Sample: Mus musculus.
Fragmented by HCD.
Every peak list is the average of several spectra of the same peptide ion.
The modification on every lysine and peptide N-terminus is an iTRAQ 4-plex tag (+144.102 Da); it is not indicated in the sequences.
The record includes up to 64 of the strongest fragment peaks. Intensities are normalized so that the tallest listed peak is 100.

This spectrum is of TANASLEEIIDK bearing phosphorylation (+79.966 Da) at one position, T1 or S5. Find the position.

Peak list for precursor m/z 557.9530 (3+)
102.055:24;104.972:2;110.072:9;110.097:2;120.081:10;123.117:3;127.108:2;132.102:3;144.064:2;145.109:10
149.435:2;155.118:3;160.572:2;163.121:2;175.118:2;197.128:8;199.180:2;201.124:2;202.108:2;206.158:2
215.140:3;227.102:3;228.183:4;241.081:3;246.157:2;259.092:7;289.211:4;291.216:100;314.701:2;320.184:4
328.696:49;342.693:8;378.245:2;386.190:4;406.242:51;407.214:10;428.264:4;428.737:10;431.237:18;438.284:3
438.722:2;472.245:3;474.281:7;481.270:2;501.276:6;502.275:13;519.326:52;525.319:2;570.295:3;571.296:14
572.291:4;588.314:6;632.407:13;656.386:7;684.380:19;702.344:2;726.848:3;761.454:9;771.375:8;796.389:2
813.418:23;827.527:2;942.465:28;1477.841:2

ion(s): b1 at 246.157 and b3 at 431.237 | fits: S5 | does not fit: T1. The modified residue is S5: TANAS[Phospho]LEEIIDK.

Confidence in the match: high
Ions assigned: 291.22 is y1, 406.24 is y2, 519.33 is y3, 632.41 is y4, 761.45 is y5, 246.16 is b1, 431.24 is b3, 502.28 is b4, 571.30 is b5-H3PO4, 684.38 is b6-H3PO4, 813.42 is b7-H3PO4, 942.47 is b8-H3PO4, 474.28 is a4, 241.08 is EE-H2O internal, 259.09 is EE internal, 102.06 is E immonium, 145.11 is whole tag, 572.29 is b5-H3PO4 M+1